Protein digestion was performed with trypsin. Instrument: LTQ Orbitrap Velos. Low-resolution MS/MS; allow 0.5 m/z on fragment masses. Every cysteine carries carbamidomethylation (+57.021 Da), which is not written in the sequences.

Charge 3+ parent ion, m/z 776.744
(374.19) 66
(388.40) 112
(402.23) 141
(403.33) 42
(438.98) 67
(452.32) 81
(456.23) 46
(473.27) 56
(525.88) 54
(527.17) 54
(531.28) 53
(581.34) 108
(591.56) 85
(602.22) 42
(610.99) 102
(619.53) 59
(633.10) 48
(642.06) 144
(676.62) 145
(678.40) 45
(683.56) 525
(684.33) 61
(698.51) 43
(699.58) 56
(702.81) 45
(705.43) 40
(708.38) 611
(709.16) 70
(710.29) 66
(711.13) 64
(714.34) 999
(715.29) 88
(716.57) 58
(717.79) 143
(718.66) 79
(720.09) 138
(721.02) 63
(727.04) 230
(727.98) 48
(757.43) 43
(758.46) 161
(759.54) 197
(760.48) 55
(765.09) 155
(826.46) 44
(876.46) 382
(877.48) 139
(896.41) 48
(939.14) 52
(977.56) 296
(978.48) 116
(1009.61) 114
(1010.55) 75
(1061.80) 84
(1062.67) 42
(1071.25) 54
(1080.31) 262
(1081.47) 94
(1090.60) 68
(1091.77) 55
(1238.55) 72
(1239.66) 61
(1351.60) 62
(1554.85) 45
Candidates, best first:
- GIPALEEWLASALTTPFEVQR (confidence 99%)
Bonds covered: 10 of 20 | Observed mass: 2327.210 Da | Residues whose order the peaks leave open: G1-L5, E6-W8, A10-A12, V19-R21
Marked peaks: 388.40 is y6++ | 402.23 is y3 | 403.33 is y3 13C | 452.32 is b5 | 531.28 is y4 | 581.34 is b6 or y10++ | 610.99 is b12-H2O++ | 676.62 is b13++ | 678.40 is y5 | 708.38 is y13-H2O++ or y13-NH3++ | 727.04 is b14++ | 757.43 is y6-H2O | 758.46 is y6-NH3 | 876.46 is y7 | 877.48 is y7 13C | 896.41 is b8 | 939.14 is y16++ | 977.56 is y8 | 978.48 is y8 13C | 1009.61 is b9 | 1010.55 is b9 13C | 1090.60 is y9 | 1091.77 is y9 13C | 1238.55 is b12 | 1239.66 is b12 13C | 1351.60 is b13